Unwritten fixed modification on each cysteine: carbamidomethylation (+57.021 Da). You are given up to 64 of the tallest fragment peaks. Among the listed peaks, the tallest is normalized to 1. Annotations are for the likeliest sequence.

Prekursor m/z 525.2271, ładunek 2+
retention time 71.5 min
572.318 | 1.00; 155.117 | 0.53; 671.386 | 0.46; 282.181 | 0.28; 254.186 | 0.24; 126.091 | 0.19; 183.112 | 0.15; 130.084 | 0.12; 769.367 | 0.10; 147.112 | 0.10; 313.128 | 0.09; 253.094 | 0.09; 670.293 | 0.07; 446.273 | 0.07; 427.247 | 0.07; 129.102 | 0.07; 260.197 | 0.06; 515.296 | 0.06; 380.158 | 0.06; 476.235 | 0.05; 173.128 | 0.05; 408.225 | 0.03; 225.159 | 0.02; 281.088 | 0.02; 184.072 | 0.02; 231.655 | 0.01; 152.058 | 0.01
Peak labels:
| m/z | ion |
|---|---|
| 147.112 | y(1) +K |
| 260.197 | y(2) +L |
| 446.273 | y(3) +W |
| 670.293 | y(5) +GS(+79.97) |
| 769.367 | y(6) +V |
| 281.088 | b(2) +S(+79.97)L |
| 380.158 | b(3) +V |
| 129.102 | y(1)-H2O |
| 130.084 | y(1)-NH3 |
| 515.296 | y(4)-H3PO4 |
| 572.318 | y(5)-H3PO4 |
| 671.386 | y(6)-H3PO4 |
| 183.112 | b(2)-H3PO4 |
| 282.181 | b(3)-H3PO4 |
| 253.094 | a(2) |
| 476.235 | precursor-H3PO4 2+ |
Suggested sequence: S(+79.97)LVGS(+79.97)WLK (99%)
Elemental formula: C42H70N10O17P2 | Calculated monoisotopic mass: 1048.4396 Da | Precursor mass error: +0.1 ppm | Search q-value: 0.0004 | Source protein: Uncharacterized protein KIAA0930 (KIAA0930, Q6ICG6) | Species: Homo sapiens | Observed mass: 1048.440 Da

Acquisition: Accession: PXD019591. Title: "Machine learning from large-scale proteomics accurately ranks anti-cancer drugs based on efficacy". Material from Homo sapiens was analysed. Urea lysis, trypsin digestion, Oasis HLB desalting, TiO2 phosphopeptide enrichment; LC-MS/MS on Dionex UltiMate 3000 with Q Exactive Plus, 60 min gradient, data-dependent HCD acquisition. The protein sample was treated with trypsin for digestion. Acquisition instrument: Q Exactive Plus.